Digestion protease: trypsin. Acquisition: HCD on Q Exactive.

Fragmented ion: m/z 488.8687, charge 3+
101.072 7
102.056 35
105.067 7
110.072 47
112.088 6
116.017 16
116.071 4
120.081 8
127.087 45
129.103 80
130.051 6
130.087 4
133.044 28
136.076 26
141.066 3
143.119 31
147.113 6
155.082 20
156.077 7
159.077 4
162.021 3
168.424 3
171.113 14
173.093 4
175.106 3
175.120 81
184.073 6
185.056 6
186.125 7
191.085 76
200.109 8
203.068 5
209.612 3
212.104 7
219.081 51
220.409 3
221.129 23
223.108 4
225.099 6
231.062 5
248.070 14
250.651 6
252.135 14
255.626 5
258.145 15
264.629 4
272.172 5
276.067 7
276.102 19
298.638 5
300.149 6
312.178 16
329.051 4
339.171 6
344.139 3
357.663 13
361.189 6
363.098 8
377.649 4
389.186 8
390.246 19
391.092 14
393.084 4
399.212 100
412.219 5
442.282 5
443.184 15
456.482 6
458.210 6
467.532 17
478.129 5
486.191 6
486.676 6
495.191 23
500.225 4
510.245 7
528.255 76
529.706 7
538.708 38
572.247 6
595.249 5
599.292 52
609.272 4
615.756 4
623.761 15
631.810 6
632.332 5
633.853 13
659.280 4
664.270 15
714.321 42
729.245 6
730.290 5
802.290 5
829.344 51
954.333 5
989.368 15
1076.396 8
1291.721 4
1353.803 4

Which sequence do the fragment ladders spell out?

The precursor is at m/z 488.8687, its charge is 3+, and its neutral mass is 1463.584 Da.

y ladder, read from the C-terminal end, beginning with water plus a proton (19.018):
y1 175.120: +156.102 = R
y2 312.178: +137.058 = H
y3 399.212: +87.034 = S
y4 528.255: +129.043 = E
y5 599.292: +71.037 = A
y6 714.321: +115.029 = D
y7 829.344: +115.023 = D
y8 989.368: +160.024 = C(+57.02)
y9 1076.396: +87.028 = S
How far from the last y ion to MH+? 388.20 = residues not identified by this step

b series | from N-terminus | start H+ (1.007):
b2 219.081: +218.074 = perhaps A + M(+15.99), or M + S (order unknown)
b3 276.102: +57.021 = G
b4 389.186: +113.084 = L/I

From these steps alone: [gap 218.074]GLSC(+57.02)DDAESHR. Leu and Ile weigh the same, so both are written L.

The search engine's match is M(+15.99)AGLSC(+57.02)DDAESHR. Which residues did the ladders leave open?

218.074: M(+15.99)A, 218.073 by calculation
Total: 1463.577 Da calculated, 1463.584 Da from the precursor.

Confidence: 0.99
Peak identities:
- imm E, 102.056
- imm H, 110.072
- imm R-NH3, 112.088
- imm C(cam), 133.044
- internal GL-CO, 143.119
- b2-CH4SO, 155.082
- internal GL, 171.113
- y1, 175.120
- a2, 191.085
- y3(2+), 200.109
- internal DD-CO, 203.068
- b3-CH4SO, 212.104
- b2, 219.081
- internal SH, 225.099
- internal DD, 231.062
- internal SC(+57.02), 248.070
- y4-H2O(2+), 255.626
- internal GLS, 258.145
- y4(2+), 264.629
- internal C(+57.02)D, 276.067
- b3, 276.102
- y5(2+), 300.149
- y2, 312.178
- y6(2+), 357.663
- a4, 361.189
- internal SC(+57.02)D, 363.098
- b4, 389.186
- internal C(+57.02)DD, 391.092
- y3, 399.212
- b5-CH4SO, 412.219
- b5-H2O, 458.210
- precursor-CH4SO(3+), 467.532
- y8-H2O(2+), 486.191
- y8-NH3(2+), 486.676
- y8(2+), 495.191
- y4-H2O, 510.245
- y4, 528.255
- y9-H2O(2+), 529.706
- y9(2+), 538.708
- b6-CH4SO, 572.247
- y10(2+), 595.249
- y5, 599.292
- y11(2+), 623.761
- y12(2+), 659.280
- y6, 714.321
- y7, 829.344
- y8, 989.368
- y9, 1076.396